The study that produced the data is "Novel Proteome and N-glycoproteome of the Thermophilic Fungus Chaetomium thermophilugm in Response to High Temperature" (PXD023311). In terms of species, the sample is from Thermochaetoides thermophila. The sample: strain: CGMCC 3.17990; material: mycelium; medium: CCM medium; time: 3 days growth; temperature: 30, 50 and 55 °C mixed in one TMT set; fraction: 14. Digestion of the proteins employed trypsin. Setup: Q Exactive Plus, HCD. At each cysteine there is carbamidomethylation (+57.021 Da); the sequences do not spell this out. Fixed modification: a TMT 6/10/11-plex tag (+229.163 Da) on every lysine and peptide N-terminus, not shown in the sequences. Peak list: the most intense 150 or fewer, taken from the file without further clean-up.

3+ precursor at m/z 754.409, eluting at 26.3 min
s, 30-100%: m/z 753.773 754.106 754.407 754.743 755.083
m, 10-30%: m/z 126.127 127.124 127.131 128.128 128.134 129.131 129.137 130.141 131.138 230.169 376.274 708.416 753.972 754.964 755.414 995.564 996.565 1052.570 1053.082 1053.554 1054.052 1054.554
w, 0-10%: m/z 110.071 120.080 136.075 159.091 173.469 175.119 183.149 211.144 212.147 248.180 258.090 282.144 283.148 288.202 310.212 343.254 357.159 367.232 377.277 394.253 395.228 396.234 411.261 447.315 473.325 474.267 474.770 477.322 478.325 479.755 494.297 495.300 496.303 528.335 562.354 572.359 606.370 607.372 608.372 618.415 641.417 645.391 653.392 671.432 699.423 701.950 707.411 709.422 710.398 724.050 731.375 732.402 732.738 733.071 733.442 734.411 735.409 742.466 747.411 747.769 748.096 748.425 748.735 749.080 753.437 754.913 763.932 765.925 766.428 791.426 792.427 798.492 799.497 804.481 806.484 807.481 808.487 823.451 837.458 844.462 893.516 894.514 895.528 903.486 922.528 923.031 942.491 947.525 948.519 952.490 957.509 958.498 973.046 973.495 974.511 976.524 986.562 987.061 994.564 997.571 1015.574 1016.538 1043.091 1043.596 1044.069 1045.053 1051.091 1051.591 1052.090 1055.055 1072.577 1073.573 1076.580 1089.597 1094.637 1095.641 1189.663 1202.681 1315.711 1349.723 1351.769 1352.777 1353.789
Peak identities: 754.407 precursor+++; 754.743 precursor+++ isotope; 755.083 precursor+++ 2nd isotope; 230.169 whole tag; 376.274 y1; 127.131 reporter ion; 127.124 reporter ion; 126.127 reporter ion; 128.134 reporter ion; 129.137 reporter ion; 130.141 reporter ion; 755.414 precursor+++ 3rd isotope; 131.138 reporter ion; 128.128 reporter ion; 129.131 reporter ion; 731.375 b5; 973.495 b7; 748.735 precursor-NH3+++; 473.325 y2; 765.925 y11++; 766.428 y11++ isotope; 377.277 y1 isotope; 947.525 y6; 1076.580 y7; 844.462 b6; 1189.663 y8; 1072.577 b8; 474.770 y6++ isotope; 823.451 y12++; 474.267 y6++; 1073.573 b8 isotope; 394.253 y5++
Plausible peptides:
1. GSLEDLEVLECSARPK, 0.90
Modified residues: only the fixed ones
Formula: C91[13C]8H167N23[15N]2O32S
Theoretical neutral mass: 2260.2139 Da
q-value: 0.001
Protein match: Survival Motor Neuron Gemin2-binding domain-containing protein (CTHT_0008460, G0S022)
Location: 39-54
Protein's organism: Chaetomium thermophilum
Residues the ladder does not order: G1-E4, S12-R14